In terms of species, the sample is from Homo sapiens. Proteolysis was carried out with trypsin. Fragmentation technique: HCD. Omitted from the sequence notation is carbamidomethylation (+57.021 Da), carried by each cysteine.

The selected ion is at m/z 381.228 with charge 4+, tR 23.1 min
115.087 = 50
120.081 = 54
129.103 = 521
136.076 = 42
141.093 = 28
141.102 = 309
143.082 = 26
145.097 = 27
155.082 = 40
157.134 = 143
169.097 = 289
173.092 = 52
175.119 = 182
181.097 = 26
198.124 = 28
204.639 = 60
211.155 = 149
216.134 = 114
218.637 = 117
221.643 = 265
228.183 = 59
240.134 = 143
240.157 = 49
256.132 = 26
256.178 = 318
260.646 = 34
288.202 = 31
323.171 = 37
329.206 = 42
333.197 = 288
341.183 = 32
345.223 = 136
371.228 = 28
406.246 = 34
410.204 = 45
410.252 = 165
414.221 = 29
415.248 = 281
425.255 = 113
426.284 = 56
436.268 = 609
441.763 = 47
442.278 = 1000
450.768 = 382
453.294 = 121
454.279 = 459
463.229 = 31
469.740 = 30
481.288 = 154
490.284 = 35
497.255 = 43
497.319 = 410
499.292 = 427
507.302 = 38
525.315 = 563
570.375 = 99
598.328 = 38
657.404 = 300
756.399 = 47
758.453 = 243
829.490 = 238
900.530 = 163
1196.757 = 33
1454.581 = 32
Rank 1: RVPTAPAATSKPGLR [very high]
Formula: C66H116N22O19
Matched intensity: 80%
Measured neutral mass: 1520.883 Da
Order taken from the database: R1-V2, P3-T4
Peak identities: {"y1": 175.12, "y2": 288.20, "y3": 345.22, "y4": 442.28, "y4^2+": 221.64, "y5": 570.38, "y6": 657.40, "y6^2+": 329.21, "y7": 758.45, "y8": 829.49, "y8^2+": 415.25, "y9": 900.53, "y9^2+": 450.77, "y10^2+": 499.29, "y10^3+": 333.20, "b2": 256.18, "b4": 454.28, "b5": 525.32, "y4-NH3": 425.26, "y8-H2O^2+": 406.25, "y9-H2O^2+": 441.76, "y10-H2O^2+": 490.28, "b4-H2O": 436.27, "b4-H2O^2+": 218.64, "b5-H2O": 507.30, "a2": 228.18, "a4": 426.28, "a5": 497.32, "int AA-CO": 115.09, "int AP-CO": 141.10, "int AA": 143.08, "int TA-CO": 145.10, "int PG": 155.08, "int AP": 169.10, "int TA": 173.09, "int SK-H2O": 198.12, "int SK": 216.13, "int APA": 240.13, "int TAPA": 341.18}